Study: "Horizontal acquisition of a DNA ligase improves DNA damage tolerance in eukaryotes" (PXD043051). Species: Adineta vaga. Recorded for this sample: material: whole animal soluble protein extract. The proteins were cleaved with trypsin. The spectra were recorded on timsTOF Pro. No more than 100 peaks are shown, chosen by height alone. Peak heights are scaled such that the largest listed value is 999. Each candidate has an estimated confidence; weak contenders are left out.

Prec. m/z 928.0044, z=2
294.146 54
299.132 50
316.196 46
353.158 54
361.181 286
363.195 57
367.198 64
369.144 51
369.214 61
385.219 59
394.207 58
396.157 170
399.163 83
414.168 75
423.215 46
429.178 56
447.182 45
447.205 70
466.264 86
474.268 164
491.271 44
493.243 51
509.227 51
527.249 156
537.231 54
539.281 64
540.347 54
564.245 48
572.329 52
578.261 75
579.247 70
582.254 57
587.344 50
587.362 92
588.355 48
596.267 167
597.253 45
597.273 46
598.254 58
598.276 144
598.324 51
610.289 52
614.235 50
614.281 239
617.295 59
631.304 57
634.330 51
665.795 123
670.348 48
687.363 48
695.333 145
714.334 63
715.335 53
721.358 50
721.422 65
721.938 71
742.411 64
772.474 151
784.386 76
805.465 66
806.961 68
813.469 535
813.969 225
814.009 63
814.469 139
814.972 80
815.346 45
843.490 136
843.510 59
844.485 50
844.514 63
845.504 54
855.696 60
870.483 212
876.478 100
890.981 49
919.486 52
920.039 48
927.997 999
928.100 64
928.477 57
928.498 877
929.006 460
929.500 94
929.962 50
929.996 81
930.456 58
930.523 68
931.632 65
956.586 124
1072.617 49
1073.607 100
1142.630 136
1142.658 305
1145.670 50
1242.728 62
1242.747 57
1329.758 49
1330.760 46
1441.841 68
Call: DNPSLSVADIAK(cam)LIGER [good, 90%]
Formula: C79H135N23O28
Share of listed intensity explained: 59%
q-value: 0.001
Protein: HMG box domain-containing protein (EDS130_LOCUS6130, A0A813UEV9)
Position in protein: 87-103
Observed mass: 1853.994 Da
Residues the ladder does not order: P3-S4, G15-R17
Fragment annotation:
299.132	a3
361.181	y3
396.157	b4-H2O
414.168	b4
474.268	y4
509.227	b5-H2O
527.249	b5
587.344	y5
596.267	b6-H2O
597.253	b6-NH3
597.273	b6-H2O 13C
614.281	b6
695.333	b7-H2O
721.422	y13++
772.474	y6
784.386	b8
813.469	y15++
813.969	y15++ 13C
814.469	y15++ 13C2
814.972	y15++ 13C3
843.510	y7
844.514	y7 13C
870.483	y16++
919.486	precursor-NH3++
927.997	precursor++
928.498	precursor++ 13C
929.006	precursor++ 13C2
929.500	precursor++ 13C3
956.586	y8
1142.658	y10
1441.841	y13